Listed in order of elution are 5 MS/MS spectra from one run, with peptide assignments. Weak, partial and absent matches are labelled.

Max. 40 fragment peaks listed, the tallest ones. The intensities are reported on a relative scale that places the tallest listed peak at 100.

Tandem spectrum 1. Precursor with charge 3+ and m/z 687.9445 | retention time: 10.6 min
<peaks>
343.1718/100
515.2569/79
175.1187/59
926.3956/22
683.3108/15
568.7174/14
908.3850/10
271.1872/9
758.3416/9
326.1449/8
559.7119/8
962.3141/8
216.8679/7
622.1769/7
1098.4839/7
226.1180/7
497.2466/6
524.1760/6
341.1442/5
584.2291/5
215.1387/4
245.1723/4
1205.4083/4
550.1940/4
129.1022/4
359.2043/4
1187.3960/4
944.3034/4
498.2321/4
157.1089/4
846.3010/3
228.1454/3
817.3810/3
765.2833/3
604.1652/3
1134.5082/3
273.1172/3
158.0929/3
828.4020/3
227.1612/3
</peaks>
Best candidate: RADPQDGADPQDGADPQDR with a calcium ion in place of two protons (+37.947 Da) (unlocalised) 0.40
Peak assignments: 175.1187 [y1]; 515.2569 [y4]; 758.3416 [y7]; 1098.4839 [y10]; 228.1454 [b2]; 343.1718 [b3]; 683.3108 [b6]; 157.1089 [y1-H2O]; 158.0929 [y1-NH3]; 273.1172 [y2-NH3]; 497.2466 [y4-H2O]; 498.2321 [y4-NH3]; 326.1449 [b3-NH3]; 765.2833 [b15-H2O^2]; 226.1180 [int PQ]; 341.1442 [int DPQ]; 584.2291 [int PQDGAD]; 622.1769 [int PQDGAD[Cation:Ca]]

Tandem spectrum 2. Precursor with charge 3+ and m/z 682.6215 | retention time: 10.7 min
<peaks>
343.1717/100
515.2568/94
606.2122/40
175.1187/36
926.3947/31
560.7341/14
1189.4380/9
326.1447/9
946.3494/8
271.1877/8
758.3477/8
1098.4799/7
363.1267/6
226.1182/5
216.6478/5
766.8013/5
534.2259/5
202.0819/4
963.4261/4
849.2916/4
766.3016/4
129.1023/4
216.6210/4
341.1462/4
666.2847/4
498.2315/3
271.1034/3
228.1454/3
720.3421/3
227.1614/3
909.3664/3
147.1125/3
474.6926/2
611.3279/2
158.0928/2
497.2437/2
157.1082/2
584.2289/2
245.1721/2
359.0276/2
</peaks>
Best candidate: RADPQDGADPQDGADPQDR, carrying a sodium ion in place of a proton (+21.982 Da) at an undetermined site 0.40
Peak assignments: 175.1187 [y1]; 515.2568 [y4]; 758.3477 [y7]; 1098.4799 [y10]; 228.1454 [b2]; 343.1717 [b3]; 474.6926 [b9^2]; 766.3016 [b15^2]; 157.1082 [y1-H2O]; 158.0928 [y1-NH3]; 497.2437 [y4-H2O]; 498.2315 [y4-NH3]; 326.1447 [b3-NH3]; 666.2847 [b6-NH3]; 226.1182 [int PQ]; 341.1462 [int DPQ]; 363.1267 [int D[Cation:Na]PQ]; 584.2289 [int PQDGAD]; 606.2122 [int PQDGAD[Cation:Na]]; 766.8013 [b15^2+i]

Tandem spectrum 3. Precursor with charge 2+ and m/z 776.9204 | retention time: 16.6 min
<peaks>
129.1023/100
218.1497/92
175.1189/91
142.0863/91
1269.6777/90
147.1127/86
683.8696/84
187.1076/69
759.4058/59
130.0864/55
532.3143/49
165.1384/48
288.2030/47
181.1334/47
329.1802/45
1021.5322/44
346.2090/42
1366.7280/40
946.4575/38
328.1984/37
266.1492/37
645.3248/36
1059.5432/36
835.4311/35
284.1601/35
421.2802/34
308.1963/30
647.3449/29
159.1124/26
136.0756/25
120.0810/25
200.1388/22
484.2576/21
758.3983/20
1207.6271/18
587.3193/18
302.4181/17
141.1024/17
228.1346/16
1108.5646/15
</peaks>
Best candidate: K[Carboxymethyl]PPLLNNADSVQAK 0.75
Peak assignments: 147.1127 [y1]; 218.1497 [y2]; 346.2090 [y3]; 532.3143 [y5]; 946.4575 [y9]; 1059.5432 [y10]; 1269.6777 [y12]; 1366.7280 [y13]; 683.8696 [y13^2]; 284.1601 [b2]; 1021.5322 [b9]; 1108.5646 [b10]; 1207.6271 [b11]; 129.1023 [y1-H2O]; 130.0864 [y1-NH3]; 200.1388 [y2-H2O]; 328.1984 [y3-H2O]; 329.1802 [y3-NH3]; 266.1492 [b2-H2O]; 159.1124 [a1]; 187.1076 [int SV]; 228.1346 [int LN]; 308.1963 [int PPL]; 421.2802 [int PPLL]

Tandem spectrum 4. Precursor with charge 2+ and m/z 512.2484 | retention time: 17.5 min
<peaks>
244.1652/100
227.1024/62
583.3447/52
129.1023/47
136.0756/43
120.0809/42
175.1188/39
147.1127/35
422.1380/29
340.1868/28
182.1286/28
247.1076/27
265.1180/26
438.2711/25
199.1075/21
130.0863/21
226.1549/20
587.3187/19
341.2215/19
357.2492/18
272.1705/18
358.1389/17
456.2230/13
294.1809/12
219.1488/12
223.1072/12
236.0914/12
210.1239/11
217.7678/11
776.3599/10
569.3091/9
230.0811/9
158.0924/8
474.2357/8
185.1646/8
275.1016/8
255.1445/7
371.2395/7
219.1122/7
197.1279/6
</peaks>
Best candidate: EYM[Oxidation]PELPK isolated at M+1 0.99
Intensity explained: 47%
Protein match: Germ cell nuclear acidic protein (Gcna, A0A1D9BZF0)
Protein's organism: Mus musculus
Peak assignments: 147.1127 [y1]; 244.1652 [y2]; 357.2492 [y3]; 583.3447 [y5]; 129.1023 [y1-H2O]; 130.0863 [y1-NH3]; 226.1549 [y2-H2O]; 275.1016 [b2-H2O]; 422.1380 [b3-H2O]; 265.1180 [a2]; 340.1868 [int PEL]; 136.0756 [imm. Y]

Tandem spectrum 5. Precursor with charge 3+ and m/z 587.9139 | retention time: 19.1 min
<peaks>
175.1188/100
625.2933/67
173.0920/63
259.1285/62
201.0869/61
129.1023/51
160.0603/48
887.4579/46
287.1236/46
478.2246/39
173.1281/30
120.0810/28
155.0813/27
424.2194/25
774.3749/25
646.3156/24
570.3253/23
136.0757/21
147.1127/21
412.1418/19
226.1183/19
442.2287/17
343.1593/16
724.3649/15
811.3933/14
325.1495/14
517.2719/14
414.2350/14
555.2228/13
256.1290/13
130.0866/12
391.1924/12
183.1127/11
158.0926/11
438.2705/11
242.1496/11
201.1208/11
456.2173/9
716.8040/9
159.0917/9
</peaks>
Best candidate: AEEPGVSDQSVFSSER, carrying a calcium ion in place of two protons (+37.947 Da) at an undetermined site 0.90
Protein match: Lamina-associated polypeptide 2, isoforms alpha/zeta (Tmpo, Q61033)
Protein's organism: Mus musculus
Peak assignments: 175.1188 [y1]; 391.1924 [y3]; 478.2246 [y4]; 625.2933 [y5]; 724.3649 [y6]; 811.3933 [y7]; 716.8040 [y13^2]; 201.0869 [b2]; 158.0926 [y1-NH3]; 173.0920 [a2]; 120.0810 [imm. F]

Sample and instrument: The origin of the sample is Mus musculus. The study asks how the histone H2A/H2B chaperone FACT silences endogenous retroviruses in mouse embryonic stem cells. To find Ssrp1 interaction partners, HA-tagged Ssrp1 was immunoprecipitated from mouse embryonic stem cells and compared with cells expressing the HA tag alone. Anti-HA magnetic bead immunoprecipitation from cell lysates, SDS elution, SDS-PAGE, digestion and labelling; EASY-nLC 1200 coupled to Q Exactive HF-X; searched with Proteome Discoverer 2.2. Proteins were proteolysed with trypsin. Fragmentation by HCD.